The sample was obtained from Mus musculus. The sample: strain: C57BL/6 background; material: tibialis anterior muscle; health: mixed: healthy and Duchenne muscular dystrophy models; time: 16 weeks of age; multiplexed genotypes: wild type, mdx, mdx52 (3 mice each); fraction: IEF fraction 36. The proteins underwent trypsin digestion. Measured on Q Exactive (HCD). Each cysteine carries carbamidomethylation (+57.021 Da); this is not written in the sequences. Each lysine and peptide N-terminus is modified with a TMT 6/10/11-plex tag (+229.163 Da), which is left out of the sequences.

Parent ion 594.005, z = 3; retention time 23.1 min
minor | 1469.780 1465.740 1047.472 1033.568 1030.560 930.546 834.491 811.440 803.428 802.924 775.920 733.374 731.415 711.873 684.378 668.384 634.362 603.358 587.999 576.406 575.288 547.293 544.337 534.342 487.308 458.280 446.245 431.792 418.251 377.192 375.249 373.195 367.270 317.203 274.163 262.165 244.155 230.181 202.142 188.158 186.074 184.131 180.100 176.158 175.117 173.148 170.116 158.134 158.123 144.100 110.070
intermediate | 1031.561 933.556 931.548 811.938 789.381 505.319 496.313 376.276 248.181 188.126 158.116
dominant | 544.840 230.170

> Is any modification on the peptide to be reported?
No, none.

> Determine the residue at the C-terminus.
The residue is lysine (K).

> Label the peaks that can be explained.
230.170 (whole tag), 317.203 (b1), 367.270 (y2++), 376.276 (y1), 418.251 (a2), 431.792 (y3++), 446.245 (b2), 487.308 (y4-H2O++), 496.313 (y4++), 547.293 (a3), 575.288 (b3), 587.999 (prec-H2O+++), 603.358 (y6++), 789.381 (b5), 1047.472 (b7)

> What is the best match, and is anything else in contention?
SEEVDEEKK
Reliability: 99%

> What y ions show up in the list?
y1, y2, y3, y4 and y6.